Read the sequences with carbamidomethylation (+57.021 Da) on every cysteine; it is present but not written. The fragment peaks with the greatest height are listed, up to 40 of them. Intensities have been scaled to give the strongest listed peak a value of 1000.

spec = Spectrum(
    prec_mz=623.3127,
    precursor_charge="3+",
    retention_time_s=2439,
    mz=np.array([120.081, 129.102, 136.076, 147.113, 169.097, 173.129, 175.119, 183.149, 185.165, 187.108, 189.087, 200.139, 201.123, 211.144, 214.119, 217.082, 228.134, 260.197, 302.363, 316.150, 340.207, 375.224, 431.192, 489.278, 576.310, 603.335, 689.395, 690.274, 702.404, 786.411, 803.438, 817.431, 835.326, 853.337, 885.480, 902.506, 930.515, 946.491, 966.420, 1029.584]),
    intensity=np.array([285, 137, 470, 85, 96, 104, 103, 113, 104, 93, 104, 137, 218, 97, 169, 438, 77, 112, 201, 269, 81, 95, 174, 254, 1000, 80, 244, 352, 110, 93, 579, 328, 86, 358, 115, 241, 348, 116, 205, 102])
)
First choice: PAFDGSDYIVNISSINR - high, 99%
Molecular formula: C82H126N22O28
Error: +2.7 ppm
Share of listed intensity explained: 64%
Ion assignments: 576.310 y5, 803.438 y7, 136.076 immonium Y, 853.337 b8, 690.274 b7, 120.081 immonium F, 489.278 y4, 689.395 y6, 902.506 y8, 201.123 int IS, 966.420 b9, 431.192 b4, 214.119 int VN, 200.139 int NI-CO, 885.480 y8-NH3, 173.129 int IS-CO, 175.119 y1, 169.097 b2, 786.411 y7-NH3, 835.326 b8-H2O, 228.134 int NI

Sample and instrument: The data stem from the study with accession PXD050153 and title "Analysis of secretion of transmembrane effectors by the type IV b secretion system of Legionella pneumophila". Organism: Legionella pneumophila. Proteolysis was carried out with trypsin. For these measurements the instrument was Q Exactive and fragmentation was done by HCD.